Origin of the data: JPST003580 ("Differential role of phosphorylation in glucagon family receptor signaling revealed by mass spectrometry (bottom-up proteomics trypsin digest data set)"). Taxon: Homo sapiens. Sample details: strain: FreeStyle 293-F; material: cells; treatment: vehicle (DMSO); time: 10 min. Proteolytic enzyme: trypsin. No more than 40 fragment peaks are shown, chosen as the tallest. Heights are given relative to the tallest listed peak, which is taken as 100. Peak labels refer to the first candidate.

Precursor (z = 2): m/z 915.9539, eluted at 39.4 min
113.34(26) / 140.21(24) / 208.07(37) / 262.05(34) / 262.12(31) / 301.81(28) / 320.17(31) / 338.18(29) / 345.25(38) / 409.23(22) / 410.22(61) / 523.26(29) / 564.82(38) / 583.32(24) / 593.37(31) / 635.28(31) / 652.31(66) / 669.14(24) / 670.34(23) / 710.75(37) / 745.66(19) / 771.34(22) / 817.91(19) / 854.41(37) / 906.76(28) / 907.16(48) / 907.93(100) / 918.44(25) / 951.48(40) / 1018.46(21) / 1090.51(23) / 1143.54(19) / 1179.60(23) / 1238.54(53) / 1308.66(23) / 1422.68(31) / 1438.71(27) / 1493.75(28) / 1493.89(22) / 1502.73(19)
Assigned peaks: 652.31 [b6]; 1238.54 [b11]; 951.48 [y8]; 593.37 [y5]; 320.17 [b3-H2O]; 635.28 [b6-NH3]; 1422.68 [y12]; 338.18 [b3]; 523.26 [b5]; 1179.60 [y10]
Putative IDs:
#1 SHIANEVEENDSIFVK, 90%
Modified residues: none; Theoretical neutral mass: 1829.8796 Da; Bonds covered: 6 of 15; Taxon: Homo sapiens; Precursor neutral mass: 1829.893 Da